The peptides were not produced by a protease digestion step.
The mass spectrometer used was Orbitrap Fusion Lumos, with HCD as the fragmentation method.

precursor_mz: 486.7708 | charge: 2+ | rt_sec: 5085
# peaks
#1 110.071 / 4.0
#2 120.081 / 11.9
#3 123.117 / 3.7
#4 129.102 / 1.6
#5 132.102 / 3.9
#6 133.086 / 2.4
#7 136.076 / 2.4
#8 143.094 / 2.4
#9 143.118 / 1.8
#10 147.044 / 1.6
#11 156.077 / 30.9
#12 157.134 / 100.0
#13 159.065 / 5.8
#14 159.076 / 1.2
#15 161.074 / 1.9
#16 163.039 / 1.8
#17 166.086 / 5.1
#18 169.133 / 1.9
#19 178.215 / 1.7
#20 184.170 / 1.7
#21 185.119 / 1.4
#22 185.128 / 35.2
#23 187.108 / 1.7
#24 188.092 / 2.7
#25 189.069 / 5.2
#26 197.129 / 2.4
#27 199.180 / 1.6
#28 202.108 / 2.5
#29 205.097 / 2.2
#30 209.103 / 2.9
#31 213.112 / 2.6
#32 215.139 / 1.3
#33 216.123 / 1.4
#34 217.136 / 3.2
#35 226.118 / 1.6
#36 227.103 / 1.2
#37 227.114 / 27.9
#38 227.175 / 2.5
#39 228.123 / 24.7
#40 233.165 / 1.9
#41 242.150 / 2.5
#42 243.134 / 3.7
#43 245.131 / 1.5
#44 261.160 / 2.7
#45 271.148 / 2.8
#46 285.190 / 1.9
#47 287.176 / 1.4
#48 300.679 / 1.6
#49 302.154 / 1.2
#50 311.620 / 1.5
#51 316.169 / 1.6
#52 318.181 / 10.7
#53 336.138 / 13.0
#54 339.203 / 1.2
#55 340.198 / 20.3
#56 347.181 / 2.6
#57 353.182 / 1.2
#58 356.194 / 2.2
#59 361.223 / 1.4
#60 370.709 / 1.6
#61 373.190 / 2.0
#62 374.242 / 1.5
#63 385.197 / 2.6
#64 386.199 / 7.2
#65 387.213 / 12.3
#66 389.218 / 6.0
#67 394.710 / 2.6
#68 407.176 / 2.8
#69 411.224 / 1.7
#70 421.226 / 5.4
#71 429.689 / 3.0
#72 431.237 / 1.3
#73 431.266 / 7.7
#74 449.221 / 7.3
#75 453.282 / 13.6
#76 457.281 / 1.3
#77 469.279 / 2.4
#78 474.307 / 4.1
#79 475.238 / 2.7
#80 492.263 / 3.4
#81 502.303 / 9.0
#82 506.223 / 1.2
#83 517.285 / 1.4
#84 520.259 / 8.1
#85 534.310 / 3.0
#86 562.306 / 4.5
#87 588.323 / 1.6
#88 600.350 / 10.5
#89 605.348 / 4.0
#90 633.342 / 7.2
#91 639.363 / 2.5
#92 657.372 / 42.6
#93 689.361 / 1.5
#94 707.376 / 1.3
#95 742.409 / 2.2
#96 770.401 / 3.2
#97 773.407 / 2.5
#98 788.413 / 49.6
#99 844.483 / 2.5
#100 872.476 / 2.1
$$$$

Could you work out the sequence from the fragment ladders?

The precursor m/z of 486.7708 at charge 2+ translates to a neutral mass of 971.527 Da.

Beginning at water plus a proton (19.018), read the y ions from the C-terminus:
y1 156.077: +137.059 = H
y2 227.114: +71.037 = A
y3 340.198: +113.084 = L/I
y4 453.282: +113.084 = L/I
y5 600.350: +147.068 = F
y6 657.372: +57.022 = G
y7 788.413: +131.041 = M
Taking the last y ion from MH+ leaves 184.12 = a gap that may be A + L/I (this step gives no order)

b ladder, starting at 1.007 for a proton, read from the N-terminus:
b2 185.128: +184.121 = a gap that may be A + L/I (this step gives no order)
b3 316.169: +131.041 = M
b4 373.190: +57.021 = G
b5 520.259: +147.069 = F
b6 633.342: +113.083 = L/I
Difference between MH+ less water and the last b ion: 321.18 = an open gap

Sequence with mass gaps: [184.121 Da]MGFLLAH. L = Leu or Ile.

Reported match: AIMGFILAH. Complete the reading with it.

184.121 = AI (calculated 184.121)
Total: 971.526 Da calculated, 971.527 Da from the precursor.

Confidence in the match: very strong
Marked peaks: 110.071 immonium H, 120.081 immonium F, 156.077 y1+, 157.134 a2+, 161.074 int. MG-CO, 185.128 b2+, 189.069 int. MG, 199.180 int. IL-CO, 205.097 int. GF, 209.103 y2-H2O+, 217.136 int. IM-CO, 227.114 y2+, 227.175 int. IL, 233.165 int. FI-CO, 245.131 int. IM, 261.160 int. FI, 300.679 y5++, 302.154 int. IMG, 316.169 b3+, 318.181 int. GFI, 336.138 int. MGF, 340.198 y3+, 373.190 b4+, 374.242 int. FIL, 394.710 y7++, 431.266 int. GFIL, 449.221 int. IMGF, 453.282 y4+, 492.263 a5+, 520.259 b5+, 600.350 y5+, 605.348 a6+, 633.342 b6+, 657.372 y6+, 788.413 y7+